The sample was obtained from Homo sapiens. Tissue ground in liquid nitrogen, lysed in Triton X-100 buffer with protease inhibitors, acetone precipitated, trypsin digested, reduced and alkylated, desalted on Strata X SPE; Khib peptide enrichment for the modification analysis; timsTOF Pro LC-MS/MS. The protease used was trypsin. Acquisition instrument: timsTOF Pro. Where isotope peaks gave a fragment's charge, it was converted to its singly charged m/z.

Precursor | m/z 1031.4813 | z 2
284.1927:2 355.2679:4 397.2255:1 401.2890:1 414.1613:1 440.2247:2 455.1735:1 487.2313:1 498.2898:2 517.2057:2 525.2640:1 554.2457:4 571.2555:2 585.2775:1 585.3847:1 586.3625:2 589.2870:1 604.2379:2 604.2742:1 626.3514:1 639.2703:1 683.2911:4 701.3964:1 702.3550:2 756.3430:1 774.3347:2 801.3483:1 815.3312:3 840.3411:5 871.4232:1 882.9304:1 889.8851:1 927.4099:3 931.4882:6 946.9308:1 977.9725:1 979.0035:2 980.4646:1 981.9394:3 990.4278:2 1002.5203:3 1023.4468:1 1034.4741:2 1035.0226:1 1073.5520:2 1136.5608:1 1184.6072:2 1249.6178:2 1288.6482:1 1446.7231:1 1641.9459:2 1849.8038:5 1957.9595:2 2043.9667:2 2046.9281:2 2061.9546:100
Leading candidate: VLAVN(deam)QENEHLMEDYEK
Reliability: 0.80
Other candidates: VLAVNQ(deam)ENEHLMEDYEK (0.05)
The doubt is over which residue is modified.
Protein match: Alpha-actinin-4 (ACTN4, O43707)
Annotation under the best match: {"parent": 2061.95, "y13++": 840.34, "y15": 1849.80, "y4": 554.25, "y5": 683.29, "y16++": 981.94, "y7": 927.41, "b3": 284.19, "y12-NH3++": 774.33, "b5": 498.29, "y14++": 889.89, "b6": 626.35, "b9-H2O": 980.46}